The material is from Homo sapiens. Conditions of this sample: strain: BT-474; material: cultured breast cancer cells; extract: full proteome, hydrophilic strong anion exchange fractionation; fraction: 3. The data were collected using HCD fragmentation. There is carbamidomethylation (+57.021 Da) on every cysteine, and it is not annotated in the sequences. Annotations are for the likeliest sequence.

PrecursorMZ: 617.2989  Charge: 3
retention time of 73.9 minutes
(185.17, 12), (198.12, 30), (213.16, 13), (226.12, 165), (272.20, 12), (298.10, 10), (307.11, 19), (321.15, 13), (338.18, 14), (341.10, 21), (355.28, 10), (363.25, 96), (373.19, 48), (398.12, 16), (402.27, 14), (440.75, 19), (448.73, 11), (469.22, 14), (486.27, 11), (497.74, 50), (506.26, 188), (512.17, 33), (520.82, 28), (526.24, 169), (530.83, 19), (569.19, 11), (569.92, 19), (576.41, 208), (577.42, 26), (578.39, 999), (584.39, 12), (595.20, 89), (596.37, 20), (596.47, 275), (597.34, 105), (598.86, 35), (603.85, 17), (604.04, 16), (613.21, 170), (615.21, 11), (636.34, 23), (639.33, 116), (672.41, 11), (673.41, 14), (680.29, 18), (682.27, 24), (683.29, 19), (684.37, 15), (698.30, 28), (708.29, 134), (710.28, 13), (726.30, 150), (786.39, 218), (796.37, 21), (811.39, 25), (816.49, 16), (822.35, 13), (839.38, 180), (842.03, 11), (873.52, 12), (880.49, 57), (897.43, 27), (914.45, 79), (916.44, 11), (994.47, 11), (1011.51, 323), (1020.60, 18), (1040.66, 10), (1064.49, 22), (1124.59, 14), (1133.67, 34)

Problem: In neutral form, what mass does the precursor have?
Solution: Neutral mass = 3 × (m/z − 1.00728) = 1848.875 Da.

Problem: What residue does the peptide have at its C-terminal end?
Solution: The residue is arginine (R).

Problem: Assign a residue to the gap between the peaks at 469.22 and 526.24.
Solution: It works out to 57.02, which fits glycine (G) (residue mass 57.02).

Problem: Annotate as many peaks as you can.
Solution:
1011.51  y8
786.39  y6
506.26  y8²⁺
839.38  b7
613.21  b5
526.24  y4
226.12  internal-PQ
726.30  b6
708.29  b6-H2O
639.33  y5
595.20  b5-H2O
914.45  y7
497.74  y8-NH3²⁺
373.19  internal-PQF
512.17  b4
198.12  internal-PQ-CO
698.30  a6
897.43  y7-NH3
811.39  a7
1064.49  b9
341.10  b2
307.11  b5²⁺
398.12  b3
469.22  y3
338.18  y2
1124.59  y9
321.15  y2-NH3
822.35  b7-NH3
486.27  internal-LPQF

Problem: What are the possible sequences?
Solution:
* [Carbamyl]-CHGNTLLPQFLGMYR - secure, 99%

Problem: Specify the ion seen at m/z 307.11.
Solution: The peak at m/z 307.11 is b5²⁺: the first 5 residues (CHGNT), charge 2+.

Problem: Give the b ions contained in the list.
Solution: b2, b3, b4, b5, b6, b7 and b9.